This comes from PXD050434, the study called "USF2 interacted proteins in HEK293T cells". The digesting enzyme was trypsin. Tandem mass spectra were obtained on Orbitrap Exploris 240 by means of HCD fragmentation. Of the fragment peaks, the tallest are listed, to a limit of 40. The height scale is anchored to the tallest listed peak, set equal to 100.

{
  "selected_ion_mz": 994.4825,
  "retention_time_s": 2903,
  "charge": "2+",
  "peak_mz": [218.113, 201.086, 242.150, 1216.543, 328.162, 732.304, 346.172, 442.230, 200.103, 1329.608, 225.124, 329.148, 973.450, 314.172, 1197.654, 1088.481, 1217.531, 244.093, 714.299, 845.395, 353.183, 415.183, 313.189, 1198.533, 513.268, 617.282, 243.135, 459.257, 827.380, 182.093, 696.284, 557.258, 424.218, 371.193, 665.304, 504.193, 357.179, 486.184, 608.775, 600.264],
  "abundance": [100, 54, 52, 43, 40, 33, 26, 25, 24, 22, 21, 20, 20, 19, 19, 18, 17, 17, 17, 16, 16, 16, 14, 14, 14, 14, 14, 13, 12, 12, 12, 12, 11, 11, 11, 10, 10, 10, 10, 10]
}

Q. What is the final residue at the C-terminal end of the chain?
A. Glutamine [Q].

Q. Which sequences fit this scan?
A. LDGETTDLQDQIAELQAQ
ID confidence: almost certain, 99%
Close rivals: nothing close

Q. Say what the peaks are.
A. {"y2-H2O": 200.103, "y2-NH3": 201.086, "y2": 218.113, "internal EL-H2O": 225.124, "internal LQ": 242.150, "internal EL": 243.135, "internal QD": 244.093, "internal QIA": 313.189, "internal IAE": 314.172, "y3-H2O": 328.162, "y3-NH3": 329.148, "y3": 346.172, "internal ELQ-H2O": 353.183, "internal DLQ": 357.179, "internal ELQ": 371.193, "b4": 415.183, "y4-NH3": 442.230, "y4": 459.257, "b6": 617.282, "b7-H2O": 714.299, "b7": 732.304, "b8-H2O": 827.380, "b8": 845.395, "b9": 973.450, "b10": 1088.481, "b11-H2O": 1198.533, "b11": 1216.543, "b12": 1329.608}

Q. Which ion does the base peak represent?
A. The peak at m/z 218.113 belongs to y2, i.e. the last 2 residues (AQ), charge 1+.

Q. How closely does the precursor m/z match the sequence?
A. The calculated m/z equals 994.4764; accordingly, the error equals +6.2 ppm.